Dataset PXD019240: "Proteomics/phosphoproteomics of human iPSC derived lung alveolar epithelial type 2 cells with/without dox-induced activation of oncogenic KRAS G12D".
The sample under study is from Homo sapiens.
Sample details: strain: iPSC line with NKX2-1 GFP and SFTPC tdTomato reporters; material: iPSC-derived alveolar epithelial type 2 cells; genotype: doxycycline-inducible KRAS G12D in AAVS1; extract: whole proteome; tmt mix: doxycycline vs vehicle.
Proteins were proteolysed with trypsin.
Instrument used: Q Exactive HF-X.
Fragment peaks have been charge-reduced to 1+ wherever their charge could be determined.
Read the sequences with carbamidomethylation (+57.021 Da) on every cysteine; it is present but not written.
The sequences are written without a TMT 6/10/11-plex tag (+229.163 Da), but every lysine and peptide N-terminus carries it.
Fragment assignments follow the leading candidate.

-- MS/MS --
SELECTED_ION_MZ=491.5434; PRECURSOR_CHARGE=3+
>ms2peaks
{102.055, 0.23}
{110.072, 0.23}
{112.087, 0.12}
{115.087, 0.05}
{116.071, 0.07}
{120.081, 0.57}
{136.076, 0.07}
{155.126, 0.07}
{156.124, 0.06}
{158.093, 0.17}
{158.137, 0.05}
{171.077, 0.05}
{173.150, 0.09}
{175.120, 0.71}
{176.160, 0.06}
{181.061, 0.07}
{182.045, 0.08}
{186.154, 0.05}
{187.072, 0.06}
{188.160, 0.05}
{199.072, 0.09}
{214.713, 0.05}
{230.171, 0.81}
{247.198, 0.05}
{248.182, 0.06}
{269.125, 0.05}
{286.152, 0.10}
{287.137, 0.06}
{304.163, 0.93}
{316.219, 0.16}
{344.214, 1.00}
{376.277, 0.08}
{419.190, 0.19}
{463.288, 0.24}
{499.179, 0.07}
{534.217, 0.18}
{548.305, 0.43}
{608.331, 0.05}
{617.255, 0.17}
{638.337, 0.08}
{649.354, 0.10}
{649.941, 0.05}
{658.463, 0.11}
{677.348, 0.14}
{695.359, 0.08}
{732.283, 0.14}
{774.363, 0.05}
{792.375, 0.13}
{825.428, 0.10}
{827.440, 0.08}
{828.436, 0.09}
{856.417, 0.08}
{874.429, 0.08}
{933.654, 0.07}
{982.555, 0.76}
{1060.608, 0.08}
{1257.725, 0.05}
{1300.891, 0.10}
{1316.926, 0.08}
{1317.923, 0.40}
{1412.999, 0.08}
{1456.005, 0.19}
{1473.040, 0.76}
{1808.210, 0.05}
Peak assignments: 102.055 Imm-E | 112.087 Imm-R-NH3 | 120.081 Imm-F | 158.093 y(1)-NH3 | 175.120 y(1) | 187.072 internal-GE | 230.171 tag ion | 286.152 y(2)-H2O | 287.137 y(2)-NH3 | 304.163 y(2) | 316.219 a(1) | 344.214 b(1) | 419.190 y(3) | 463.288 a(2) | 534.217 y(4) | 548.305 b(3) | 617.255 y(5)-CH4SO | 649.354 a(4) | 677.348 b(4) | 732.283 y(6)-CH4SO | 774.363 b(5)-H2O | 792.375 b(5)
First choice: NFGEDM[+15.9949]DDER (99%)
Formula: C56[13C]4H90N15[15N]O25S
Theoretical neutral mass: 1471.6088 Da
Explained intensity: 58%
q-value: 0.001
Order not shown by the fragments: F2-G3